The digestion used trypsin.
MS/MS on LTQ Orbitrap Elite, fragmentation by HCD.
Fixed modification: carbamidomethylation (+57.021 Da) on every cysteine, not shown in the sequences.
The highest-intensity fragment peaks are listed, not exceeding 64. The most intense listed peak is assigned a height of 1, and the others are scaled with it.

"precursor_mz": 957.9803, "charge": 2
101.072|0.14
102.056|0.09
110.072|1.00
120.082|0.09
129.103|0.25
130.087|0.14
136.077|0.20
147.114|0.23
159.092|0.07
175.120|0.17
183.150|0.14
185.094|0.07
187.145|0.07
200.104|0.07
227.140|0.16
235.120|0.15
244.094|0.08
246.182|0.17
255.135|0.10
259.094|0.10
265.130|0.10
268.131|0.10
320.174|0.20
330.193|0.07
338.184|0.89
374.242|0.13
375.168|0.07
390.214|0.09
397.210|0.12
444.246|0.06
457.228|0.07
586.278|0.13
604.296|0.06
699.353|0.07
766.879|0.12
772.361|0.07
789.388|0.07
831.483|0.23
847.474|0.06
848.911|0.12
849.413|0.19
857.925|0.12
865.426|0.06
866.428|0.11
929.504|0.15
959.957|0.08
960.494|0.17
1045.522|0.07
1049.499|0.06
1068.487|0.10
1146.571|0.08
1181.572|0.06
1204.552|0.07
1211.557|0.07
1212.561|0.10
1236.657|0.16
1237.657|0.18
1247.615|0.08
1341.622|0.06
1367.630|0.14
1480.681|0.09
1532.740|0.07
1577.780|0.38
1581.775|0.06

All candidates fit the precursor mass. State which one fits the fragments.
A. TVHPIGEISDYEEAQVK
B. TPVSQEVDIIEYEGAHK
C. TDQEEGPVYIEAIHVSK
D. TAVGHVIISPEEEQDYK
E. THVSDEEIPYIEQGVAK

The peptide is TVHPIGEISDYEEAQVK (A). Matched b and y ions: 13 for A, 1 for B, 1 for C, 1 for D and 7 for E.

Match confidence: 99%
Fragment ions: 110.072 [H immonium], 338.184 [b3], 1577.780 [y14], 129.103 [y1-18], 147.114 [y1], 136.077 [Y immonium], 320.174 [b3-18], 849.413 [y7-17], 246.182 [y2], 235.120 [int HP], 130.087 [y1-17], 1367.630 [y12], 101.072 [Q immonium], 374.242 [y3], 848.911 [y15-18^2+], 857.925 [y15^2+], 397.210 [int PIGE], 866.428 [y7], 259.094 [int EE], 1068.487 [y9], 102.056 [E immonium], 789.388 [y14^2+], 200.104 [int AQ], 1181.572 [y10], 847.474 [b8], 1341.622 [b12]